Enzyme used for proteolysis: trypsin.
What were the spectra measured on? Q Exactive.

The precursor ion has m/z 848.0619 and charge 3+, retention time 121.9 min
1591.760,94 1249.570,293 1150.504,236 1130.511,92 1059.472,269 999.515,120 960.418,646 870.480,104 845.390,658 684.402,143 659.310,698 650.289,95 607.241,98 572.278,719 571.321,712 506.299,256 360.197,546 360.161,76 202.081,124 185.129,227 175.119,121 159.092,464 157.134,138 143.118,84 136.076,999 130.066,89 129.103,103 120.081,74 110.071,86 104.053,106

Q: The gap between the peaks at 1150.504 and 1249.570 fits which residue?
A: Observed 99.066, residue mass 99.068, matched to valine (V).

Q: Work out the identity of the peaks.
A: y1 +R = 175.119, y3 +GQ = 360.197, y5 +PD = 572.278, y6 +S = 659.310, y7 +W = 845.390, y8 +D = 960.418, y9 +V = 1059.472, y10 +A = 1130.511, b2 +LA = 185.129, b11 = 1150.504, b12 +V = 1249.570, a2 = 157.134, int. MDL = 360.161, M immonium = 104.053, H immonium = 110.071, Y immonium = 136.076, W immonium = 159.092

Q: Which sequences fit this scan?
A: LAMDLPGHADEVYAVDWSPDGQR
Match probability: 99%
Other candidates: none